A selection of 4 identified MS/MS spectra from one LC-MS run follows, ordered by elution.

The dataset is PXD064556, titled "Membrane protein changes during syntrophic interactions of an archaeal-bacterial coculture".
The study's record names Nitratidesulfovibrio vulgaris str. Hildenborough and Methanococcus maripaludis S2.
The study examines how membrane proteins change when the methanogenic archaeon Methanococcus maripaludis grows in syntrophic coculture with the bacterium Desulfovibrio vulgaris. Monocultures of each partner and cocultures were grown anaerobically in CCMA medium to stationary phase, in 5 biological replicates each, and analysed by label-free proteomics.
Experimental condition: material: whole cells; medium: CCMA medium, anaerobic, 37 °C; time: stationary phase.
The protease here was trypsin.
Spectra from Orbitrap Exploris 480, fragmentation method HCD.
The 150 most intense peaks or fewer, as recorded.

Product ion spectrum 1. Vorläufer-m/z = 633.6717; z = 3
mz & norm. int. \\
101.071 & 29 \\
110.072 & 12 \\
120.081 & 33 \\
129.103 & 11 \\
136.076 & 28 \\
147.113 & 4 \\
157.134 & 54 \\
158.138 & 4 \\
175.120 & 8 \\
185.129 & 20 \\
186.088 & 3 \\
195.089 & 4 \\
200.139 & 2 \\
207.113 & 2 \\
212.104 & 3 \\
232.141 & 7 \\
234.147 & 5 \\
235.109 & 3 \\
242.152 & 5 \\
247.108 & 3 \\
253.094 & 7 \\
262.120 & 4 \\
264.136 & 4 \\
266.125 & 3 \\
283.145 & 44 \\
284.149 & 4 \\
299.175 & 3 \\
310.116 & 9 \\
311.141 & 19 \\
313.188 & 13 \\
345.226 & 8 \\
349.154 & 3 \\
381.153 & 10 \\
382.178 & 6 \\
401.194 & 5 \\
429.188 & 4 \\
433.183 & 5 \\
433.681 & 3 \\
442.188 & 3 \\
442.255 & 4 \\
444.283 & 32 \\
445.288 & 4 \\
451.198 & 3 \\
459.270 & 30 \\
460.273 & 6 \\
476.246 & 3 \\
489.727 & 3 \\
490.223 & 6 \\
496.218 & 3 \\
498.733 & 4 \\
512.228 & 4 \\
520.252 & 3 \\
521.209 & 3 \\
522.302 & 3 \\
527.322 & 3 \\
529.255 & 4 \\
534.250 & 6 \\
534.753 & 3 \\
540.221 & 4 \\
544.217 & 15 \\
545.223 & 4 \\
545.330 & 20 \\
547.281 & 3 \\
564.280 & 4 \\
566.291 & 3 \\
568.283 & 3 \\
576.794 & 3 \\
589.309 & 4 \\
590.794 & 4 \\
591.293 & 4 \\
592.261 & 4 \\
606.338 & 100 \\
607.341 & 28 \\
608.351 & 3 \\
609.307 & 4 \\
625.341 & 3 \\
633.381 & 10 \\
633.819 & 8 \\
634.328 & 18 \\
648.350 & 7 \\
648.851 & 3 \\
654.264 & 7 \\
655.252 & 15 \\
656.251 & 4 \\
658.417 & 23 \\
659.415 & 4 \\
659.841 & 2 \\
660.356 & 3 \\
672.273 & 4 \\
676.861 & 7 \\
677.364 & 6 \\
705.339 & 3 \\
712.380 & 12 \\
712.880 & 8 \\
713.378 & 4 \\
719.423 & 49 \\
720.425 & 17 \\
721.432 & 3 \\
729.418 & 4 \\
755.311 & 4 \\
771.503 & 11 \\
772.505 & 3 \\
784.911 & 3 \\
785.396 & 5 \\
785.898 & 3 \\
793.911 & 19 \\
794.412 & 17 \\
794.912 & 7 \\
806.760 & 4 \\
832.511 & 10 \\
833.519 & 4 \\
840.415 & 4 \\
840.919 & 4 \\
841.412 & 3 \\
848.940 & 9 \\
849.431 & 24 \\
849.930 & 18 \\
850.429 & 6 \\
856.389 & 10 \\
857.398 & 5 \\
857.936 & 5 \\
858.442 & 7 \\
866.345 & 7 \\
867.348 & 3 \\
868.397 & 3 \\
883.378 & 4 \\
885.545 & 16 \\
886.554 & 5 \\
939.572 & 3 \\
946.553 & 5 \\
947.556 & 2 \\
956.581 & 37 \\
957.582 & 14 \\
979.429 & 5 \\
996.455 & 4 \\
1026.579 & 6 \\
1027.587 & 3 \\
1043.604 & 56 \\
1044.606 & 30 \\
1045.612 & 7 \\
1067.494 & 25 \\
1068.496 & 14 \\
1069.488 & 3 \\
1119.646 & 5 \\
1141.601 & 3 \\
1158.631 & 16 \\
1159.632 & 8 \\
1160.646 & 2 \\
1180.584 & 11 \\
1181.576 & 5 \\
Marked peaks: y1 +R (175.120), y2 +G (232.141), y3 +L (345.226), y4 +N (459.270), y5 +F (606.338), y6 +L (719.423), y7 +L (832.511), y8 +N (946.553), y9 +P (1043.604), y9++ (522.302), y10 +D (1158.631), y11++ +H (648.350), y12++ +G (676.861), y13++ +A (712.380), y14++ +Y (793.911), y15++ +Q (857.936), b2 +AL (185.129), b3 +Q (313.188), b10 (1067.494), b10++ (534.250), b11 +L (1180.584), b11++ (590.794), y5-NH3 (589.309), y9-NH3 (1026.579), y10-NH3 (1141.601), y14-H2O++ (784.911), y14-NH3++ (785.396), y15-H2O++ (848.940), y15-NH3++ (849.431), a2 (157.134), int(GH) (195.089), int(YA-CO) (207.113), int(PN) (212.104), int(YA) (235.109), int(LQ) (242.152), int(HD) (253.094), int(FN) (262.120), int(AGH) (266.125), int(GHD) (310.116), int(AGHD) (381.153), int(YAGH) (429.188), imm. Q (101.071), imm. H (110.072), imm. F (120.081), imm. Y (136.076), a2 M+1 (158.138), y4 M+1 (460.273), b10++ M+1 (534.753), b11++ M+1 (591.293), y5 M+1 (607.341), y11++ M+1 (648.851), y12++ M+1 (677.364), y13++ M+1 (712.880), y13++ M+2 (713.378), y6 M+1 (720.425), y6 M+2 (721.432), y14-NH3++ M+1 (785.898), y14++ M+1 (794.412), y14++ M+2 (794.912), y7 M+1 (833.519), y15-NH3++ M+1 (849.930), y15-NH3++ M+2 (850.429), y15++ M+1 (858.442), y8 M+1 (947.556), y9-NH3 M+1 (1027.587), y9 M+1 (1044.606), y9 M+2 (1045.612), b10 M+1 (1068.496), y10 M+1 (1159.632)
Proposed sequence: ALQYAGHDPNLLFNLGR (99%)
Probable co-eluting peptide: FYANLITPLSK/2 at m/z 633.86, with y1 (147.113), y2 (234.147), b2 (311.141), b3 (382.178), y4 (444.283), b4 (496.218), y5 (545.330), b5 (609.307), y6 (658.417), y7 (771.503), y8 (885.545), y9 (956.581), y10 (1119.646)

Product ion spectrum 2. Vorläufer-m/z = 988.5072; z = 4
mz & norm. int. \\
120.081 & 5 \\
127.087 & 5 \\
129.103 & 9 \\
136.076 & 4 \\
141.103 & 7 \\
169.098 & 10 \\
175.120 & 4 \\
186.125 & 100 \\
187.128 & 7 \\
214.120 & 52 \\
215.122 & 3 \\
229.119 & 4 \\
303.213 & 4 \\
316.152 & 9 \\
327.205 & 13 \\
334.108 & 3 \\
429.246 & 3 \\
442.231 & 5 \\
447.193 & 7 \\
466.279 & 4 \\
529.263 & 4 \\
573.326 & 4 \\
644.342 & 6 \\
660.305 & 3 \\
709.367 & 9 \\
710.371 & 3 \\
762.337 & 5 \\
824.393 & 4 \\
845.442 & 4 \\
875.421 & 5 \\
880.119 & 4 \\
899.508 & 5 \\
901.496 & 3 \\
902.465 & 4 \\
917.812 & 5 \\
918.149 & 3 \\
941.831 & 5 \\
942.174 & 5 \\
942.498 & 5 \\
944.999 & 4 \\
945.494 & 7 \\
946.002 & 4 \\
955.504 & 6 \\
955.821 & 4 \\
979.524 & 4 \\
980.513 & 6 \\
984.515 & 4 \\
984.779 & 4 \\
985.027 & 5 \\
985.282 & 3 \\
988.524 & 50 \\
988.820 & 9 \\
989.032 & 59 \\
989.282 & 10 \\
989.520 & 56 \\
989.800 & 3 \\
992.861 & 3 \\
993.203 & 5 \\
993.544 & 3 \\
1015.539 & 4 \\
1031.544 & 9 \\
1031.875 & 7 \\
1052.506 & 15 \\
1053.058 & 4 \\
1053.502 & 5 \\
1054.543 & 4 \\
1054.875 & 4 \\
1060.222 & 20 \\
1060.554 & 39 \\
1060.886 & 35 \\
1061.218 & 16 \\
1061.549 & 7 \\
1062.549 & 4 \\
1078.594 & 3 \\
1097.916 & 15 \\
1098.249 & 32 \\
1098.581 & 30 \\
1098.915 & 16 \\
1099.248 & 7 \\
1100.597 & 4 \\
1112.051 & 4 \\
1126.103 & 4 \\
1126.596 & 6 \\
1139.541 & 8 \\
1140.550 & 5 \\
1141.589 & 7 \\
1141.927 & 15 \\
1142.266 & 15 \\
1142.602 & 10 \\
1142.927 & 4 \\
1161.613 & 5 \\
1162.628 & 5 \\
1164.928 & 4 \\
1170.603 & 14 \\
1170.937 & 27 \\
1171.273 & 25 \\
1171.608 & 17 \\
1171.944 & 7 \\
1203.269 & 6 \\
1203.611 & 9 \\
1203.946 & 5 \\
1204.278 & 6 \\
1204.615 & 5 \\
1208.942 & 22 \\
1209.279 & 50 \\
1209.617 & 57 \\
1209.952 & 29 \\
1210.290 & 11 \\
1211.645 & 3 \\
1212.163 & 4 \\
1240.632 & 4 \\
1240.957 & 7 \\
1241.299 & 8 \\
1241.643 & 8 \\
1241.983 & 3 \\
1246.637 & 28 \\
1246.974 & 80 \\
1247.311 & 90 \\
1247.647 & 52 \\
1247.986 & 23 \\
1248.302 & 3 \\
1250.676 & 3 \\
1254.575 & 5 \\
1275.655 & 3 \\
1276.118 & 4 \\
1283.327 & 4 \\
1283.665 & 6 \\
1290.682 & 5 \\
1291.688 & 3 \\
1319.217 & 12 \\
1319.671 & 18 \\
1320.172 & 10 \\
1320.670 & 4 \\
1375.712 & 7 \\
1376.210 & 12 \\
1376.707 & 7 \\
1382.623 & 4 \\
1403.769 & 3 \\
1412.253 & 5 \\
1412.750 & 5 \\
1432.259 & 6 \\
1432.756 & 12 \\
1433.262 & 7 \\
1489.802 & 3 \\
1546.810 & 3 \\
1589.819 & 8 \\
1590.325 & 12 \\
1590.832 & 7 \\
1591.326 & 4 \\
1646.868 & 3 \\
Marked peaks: y2 +RK (303.213), y3 +Y (466.279), y5 +NE (709.367), y6 +D (824.393), y8 +EV (1052.506), y9 +S (1139.541), y10 +D (1254.575), y11 +Q (1382.623), y21++ (1275.655), y23++ +IS (1375.712), y24++ +L (1432.259), y25+++ +I (992.861), y27++ +SD (1589.819), y27+++ (1060.222), y28+++ +I (1097.916), y29+++ +M (1141.589), y30+++ +S (1170.603), y31+++ +D (1208.942), y32+++ +L (1246.637), b2 +NV (214.120), b3 +L (327.205), b4 +D (442.231), b5 +S (529.263), b6 +M (660.305), y1-H2O (129.103), a2 (186.125), int(LD) (229.119), int(LDS) (316.152), int(DSM) (334.108), int(LDSM) (447.193), imm. Y (136.076), a2 M+1 (187.128), b2 M+1 (215.122), y5 M+1 (710.371), y25+++ M+1 (993.203), y25+++ M+2 (993.544), y8 M+1 (1053.502), y27+++ M+1 (1060.554), y27+++ M+2 (1060.886), y27+++ M+3 (1061.218), y28+++ M+1 (1098.249), y28+++ M+2 (1098.581), y28+++ M+3 (1098.915), y9 M+1 (1140.550), y29+++ M+1 (1141.927), y29+++ M+2 (1142.266), y29+++ M+3 (1142.602), y30+++ M+1 (1170.937), y30+++ M+2 (1171.273), y30+++ M+3 (1171.608), y31+++ M+1 (1209.279), y31+++ M+2 (1209.617), y31+++ M+3 (1209.952), y32+++ M+1 (1246.974), y32+++ M+2 (1247.311), y32+++ M+3 (1247.647), y23++ M+1 (1376.210), y23++ M+2 (1376.707), y24++ M+1 (1432.756), y24++ M+2 (1433.262), y27++ M+1 (1590.325), y27++ M+2 (1590.832), y27++ M+3 (1591.326)
Proposed sequence: NVLDSMISDILISQEAERLKITVQDSEVDNEYRK (99%)

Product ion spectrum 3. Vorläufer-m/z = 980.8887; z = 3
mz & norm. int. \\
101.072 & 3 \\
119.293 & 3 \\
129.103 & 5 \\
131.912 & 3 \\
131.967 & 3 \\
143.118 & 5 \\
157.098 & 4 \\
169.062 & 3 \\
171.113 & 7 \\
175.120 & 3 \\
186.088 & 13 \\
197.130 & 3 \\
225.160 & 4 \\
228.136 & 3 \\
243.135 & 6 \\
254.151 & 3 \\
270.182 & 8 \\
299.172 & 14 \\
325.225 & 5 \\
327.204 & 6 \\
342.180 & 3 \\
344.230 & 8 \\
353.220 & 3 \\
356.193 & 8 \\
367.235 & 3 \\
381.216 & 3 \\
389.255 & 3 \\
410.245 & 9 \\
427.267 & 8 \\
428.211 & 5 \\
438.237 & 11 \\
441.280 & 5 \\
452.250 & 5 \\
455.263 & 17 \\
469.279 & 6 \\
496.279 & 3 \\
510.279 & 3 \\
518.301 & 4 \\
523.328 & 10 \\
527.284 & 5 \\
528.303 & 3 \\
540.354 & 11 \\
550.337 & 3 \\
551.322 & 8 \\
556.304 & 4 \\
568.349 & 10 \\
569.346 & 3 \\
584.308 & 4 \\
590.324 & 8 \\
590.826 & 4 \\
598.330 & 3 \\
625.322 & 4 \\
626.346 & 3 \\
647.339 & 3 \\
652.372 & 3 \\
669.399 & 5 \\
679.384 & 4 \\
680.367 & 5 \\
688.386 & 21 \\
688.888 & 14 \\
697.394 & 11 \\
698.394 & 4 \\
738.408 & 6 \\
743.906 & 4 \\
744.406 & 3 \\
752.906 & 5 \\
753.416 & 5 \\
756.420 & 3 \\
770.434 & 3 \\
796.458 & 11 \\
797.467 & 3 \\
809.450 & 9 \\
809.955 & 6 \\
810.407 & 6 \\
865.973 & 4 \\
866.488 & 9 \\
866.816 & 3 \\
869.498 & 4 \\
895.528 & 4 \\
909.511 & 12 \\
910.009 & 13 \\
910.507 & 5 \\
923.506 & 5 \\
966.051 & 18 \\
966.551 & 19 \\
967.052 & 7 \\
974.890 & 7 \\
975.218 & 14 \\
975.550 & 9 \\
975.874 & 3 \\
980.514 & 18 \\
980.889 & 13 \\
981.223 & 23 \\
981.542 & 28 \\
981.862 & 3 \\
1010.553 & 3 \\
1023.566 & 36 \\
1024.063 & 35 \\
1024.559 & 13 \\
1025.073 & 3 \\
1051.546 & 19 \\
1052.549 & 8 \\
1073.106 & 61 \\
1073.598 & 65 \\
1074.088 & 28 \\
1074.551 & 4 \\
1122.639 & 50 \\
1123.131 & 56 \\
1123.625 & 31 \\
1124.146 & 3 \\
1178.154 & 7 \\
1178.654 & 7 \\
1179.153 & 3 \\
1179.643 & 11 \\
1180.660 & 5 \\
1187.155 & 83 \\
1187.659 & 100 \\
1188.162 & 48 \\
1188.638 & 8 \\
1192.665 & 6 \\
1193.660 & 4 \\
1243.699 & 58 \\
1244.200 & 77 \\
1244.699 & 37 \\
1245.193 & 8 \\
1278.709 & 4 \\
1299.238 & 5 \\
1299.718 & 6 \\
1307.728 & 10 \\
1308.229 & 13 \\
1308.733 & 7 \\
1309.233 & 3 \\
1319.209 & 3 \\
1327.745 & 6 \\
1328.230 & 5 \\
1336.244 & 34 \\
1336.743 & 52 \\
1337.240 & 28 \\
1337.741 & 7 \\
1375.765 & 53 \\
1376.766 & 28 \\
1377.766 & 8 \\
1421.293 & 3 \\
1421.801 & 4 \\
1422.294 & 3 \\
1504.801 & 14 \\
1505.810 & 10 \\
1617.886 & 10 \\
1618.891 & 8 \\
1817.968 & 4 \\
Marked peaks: y1 +R (175.120), y3 +IT (389.255), y4 +E (518.301), y5 +E (647.339), y6 +Y (810.407), y9 +AGL (1051.546), y10 +K (1179.643), y10++ (590.324), y11 +V (1278.709), y12 +P (1375.765), y12++ (688.386), y13 +E (1504.801), y13++ (752.906), y14 +L (1617.886), y14++ (809.450), y16++ +SI (909.511), y17++ +L (966.051), y18++ +D (1023.566), y19++ +V (1073.106), y20++ +V (1122.639), y21++ +E (1187.155), y22++ +L (1243.699), y23++ +Q (1307.728), y24++ +G (1336.244), y26++ +GI (1421.293), b2 +VG (157.098), b3 +I (270.182), b4 +G (327.204), b5 +Q (455.263), b6 +L (568.349), b7 +E (697.394), b8 +V (796.458), b9 +V (895.528), b10 +D (1010.553), y13-H2O++ (743.906), y21-H2O++ (1178.154), b5-NH3 (438.237), b6-H2O (550.337), b6-NH3 (551.322), b7-H2O (679.384), b7-NH3 (680.367), b12-H2O (1192.665), a2 (129.103), a5 (427.267), a6 (540.354), a7 (669.399), precursor-H2O+++ (974.890), precursor-NH3+++ (975.218), precursor+++ (980.889), int(GI-CO) (143.118), int(GI) (171.113), int(GQ) (186.088), int(PV) (197.130), int(GIG) (228.136), int(LE) (243.135), int(IGQ) (299.172), int(PVK) (325.225), int(GIGQ) (356.193), imm. Q (101.072), y10++ M+1 (590.826), y12++ M+1 (688.888), b7 M+1 (698.394), y13-H2O++ M+1 (744.406), b8 M+1 (797.467), y14++ M+1 (809.955), y16++ M+1 (910.009), y16++ M+2 (910.507), y17++ M+1 (966.551), y17++ M+2 (967.052), precursor-NH3+++ M+1 (975.550), precursor+++ M+1 (981.223), y18++ M+1 (1024.063), y18++ M+2 (1024.559), y9 M+1 (1052.549), y19++ M+1 (1073.598), y20++ M+1 (1123.131), y20++ M+2 (1123.625), y21-H2O++ M+1 (1178.654), y21-H2O++ M+2 (1179.153), y21++ M+1 (1187.659), y21++ M+2 (1188.162), b12-H2O M+1 (1193.660), y22++ M+1 (1244.200), y22++ M+2 (1244.699), y22++ M+3 (1245.193), y23++ M+1 (1308.229), y23++ M+2 (1308.733), y23++ M+3 (1309.233), y24++ M+1 (1336.743), y24++ M+2 (1337.240), y24++ M+3 (1337.741), y12 M+1 (1376.766), y12 M+2 (1377.766), y26++ M+1 (1421.801), y26++ M+2 (1422.294), y13 M+1 (1505.810), y14 M+1 (1618.891)
Proposed sequence: VGIGQLEVVDLSILEPVKAGLYEEITR (99%)

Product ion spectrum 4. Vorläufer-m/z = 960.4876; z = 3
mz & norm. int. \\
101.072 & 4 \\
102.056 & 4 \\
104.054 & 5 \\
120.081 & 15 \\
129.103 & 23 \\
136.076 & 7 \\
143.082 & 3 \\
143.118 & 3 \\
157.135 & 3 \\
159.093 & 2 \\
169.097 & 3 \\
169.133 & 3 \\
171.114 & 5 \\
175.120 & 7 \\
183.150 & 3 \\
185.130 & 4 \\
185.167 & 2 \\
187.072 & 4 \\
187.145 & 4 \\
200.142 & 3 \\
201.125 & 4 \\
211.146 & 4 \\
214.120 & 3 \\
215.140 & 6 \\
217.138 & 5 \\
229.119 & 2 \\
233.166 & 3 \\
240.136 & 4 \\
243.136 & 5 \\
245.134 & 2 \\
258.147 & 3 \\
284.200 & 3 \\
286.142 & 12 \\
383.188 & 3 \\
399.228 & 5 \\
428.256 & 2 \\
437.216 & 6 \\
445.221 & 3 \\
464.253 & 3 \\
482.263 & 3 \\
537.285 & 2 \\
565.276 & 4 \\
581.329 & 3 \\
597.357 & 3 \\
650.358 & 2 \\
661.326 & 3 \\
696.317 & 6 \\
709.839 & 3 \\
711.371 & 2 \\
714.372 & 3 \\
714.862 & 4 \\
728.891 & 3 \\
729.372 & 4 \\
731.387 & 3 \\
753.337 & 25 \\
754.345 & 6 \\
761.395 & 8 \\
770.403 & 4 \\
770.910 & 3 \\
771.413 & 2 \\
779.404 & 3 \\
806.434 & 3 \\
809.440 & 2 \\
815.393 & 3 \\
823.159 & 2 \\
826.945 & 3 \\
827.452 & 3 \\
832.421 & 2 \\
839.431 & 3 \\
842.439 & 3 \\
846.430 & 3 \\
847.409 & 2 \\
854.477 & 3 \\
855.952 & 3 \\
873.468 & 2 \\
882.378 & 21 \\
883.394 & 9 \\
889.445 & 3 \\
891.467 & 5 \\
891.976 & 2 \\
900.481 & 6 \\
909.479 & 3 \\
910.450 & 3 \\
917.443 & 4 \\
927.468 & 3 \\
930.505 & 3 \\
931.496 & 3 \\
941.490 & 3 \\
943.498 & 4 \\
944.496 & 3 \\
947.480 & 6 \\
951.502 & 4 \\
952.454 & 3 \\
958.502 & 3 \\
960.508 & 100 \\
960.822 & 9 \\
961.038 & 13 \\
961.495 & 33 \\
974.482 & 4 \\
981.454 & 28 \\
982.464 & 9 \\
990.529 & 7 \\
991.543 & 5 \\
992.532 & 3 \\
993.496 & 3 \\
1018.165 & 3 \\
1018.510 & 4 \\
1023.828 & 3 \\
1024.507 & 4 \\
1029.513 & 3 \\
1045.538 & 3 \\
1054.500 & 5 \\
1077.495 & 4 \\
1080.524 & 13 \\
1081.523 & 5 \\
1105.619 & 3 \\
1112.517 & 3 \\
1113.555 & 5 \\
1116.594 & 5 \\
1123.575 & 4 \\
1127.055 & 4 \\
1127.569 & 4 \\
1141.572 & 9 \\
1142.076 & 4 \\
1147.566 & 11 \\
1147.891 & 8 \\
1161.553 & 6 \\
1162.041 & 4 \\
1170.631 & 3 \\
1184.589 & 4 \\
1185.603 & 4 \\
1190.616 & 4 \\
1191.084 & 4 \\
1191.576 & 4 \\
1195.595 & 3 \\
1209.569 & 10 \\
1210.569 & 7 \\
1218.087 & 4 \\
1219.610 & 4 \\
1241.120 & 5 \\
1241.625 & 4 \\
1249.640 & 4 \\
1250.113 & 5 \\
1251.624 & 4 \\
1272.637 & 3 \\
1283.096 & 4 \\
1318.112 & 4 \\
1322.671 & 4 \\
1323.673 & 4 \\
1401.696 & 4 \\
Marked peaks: y1 +R (175.120), y3 +FD (437.216), y4 +Q (565.276), y5 +M (696.317), y6 +G (753.337), y7 +E (882.378), y8 +V (981.454), y9 +V (1080.524), y10 +E (1209.569), y11 +L (1322.671), y21++ (1190.616), y22++ +T (1241.120), b2 +EG (187.072), b3 +V (286.142), b4 +I (399.228), b14++ (728.891), b15++ +T (779.404), b17++ +LE (900.481), b5-H2O (482.263), b6-H2O (581.329), b8-H2O (839.431), b9-H2O (910.450), b15-H2O++ (770.403), b16-H2O++ (826.945), b17-H2O++ (891.467), b18-NH3++ (941.490), b19-H2O++ (990.529), a1 (102.056), a3 (258.147), int(KGLE) (428.256), imm. Q (101.072), imm. M (104.054), imm. F (120.081), y6 M+1 (754.345), b15-H2O++ M+1 (770.910), b15-H2O++ M+2 (771.413), b16-H2O++ M+1 (827.452), b17-H2O++ M+1 (891.976), y8 M+1 (982.464), y9 M+1 (1081.523), y10 M+1 (1210.569), y22++ M+1 (1241.625), y11 M+1 (1323.673)
Proposed sequence: EGVITVEEAKGLETTLEVVEGMQFDR (90%)